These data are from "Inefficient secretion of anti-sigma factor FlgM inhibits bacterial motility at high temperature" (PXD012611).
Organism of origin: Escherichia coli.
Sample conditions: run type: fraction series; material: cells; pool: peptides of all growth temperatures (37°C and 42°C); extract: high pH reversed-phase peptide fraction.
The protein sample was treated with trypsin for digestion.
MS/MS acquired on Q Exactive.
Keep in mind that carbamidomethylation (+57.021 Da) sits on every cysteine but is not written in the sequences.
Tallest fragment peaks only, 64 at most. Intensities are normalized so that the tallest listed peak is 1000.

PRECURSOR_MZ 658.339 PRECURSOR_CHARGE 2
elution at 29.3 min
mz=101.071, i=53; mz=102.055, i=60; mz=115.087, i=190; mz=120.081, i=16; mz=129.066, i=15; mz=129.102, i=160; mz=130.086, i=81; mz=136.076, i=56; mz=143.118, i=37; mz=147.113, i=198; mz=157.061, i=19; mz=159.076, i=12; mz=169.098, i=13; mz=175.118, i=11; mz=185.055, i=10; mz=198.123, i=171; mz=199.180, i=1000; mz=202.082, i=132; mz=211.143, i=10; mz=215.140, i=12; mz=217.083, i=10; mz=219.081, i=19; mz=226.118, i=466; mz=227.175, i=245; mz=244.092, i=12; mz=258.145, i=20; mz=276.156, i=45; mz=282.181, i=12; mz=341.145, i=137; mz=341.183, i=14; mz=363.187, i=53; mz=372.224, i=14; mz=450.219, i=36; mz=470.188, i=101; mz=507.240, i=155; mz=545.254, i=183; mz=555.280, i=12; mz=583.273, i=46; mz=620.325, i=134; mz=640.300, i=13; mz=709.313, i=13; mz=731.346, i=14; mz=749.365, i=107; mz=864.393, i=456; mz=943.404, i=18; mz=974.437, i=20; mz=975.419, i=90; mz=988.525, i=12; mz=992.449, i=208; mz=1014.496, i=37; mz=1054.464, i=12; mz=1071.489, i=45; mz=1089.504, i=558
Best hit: IIPQDELGSSEK (99%)
Modified residues: none
Chemical formula: C56H94N14O22
Bond coverage: 10 of 11
Taxon: Escherichia coli
Peak annotations:
101.071,Imm-Q
102.055,Imm-E
129.102,y1-H2O
130.086,y1-NH3
147.113,y1
198.123,PQ-CO internal
199.180,a2
211.143,IP internal
217.083,SE internal
226.118,PQ internal
227.175,b2
244.092,QD internal
258.145,y2-H2O
276.156,y2
341.145,PQD internal
363.187,y3
450.219,y4
470.188,PQDE internal
507.240,y5
545.254,y10++
583.273,PQDEL internal
620.325,y6
749.365,y7
864.393,y8
974.437,y9-H2O
975.419,y9-NH3
992.449,y9
1071.489,y10-H2O
1089.504,y10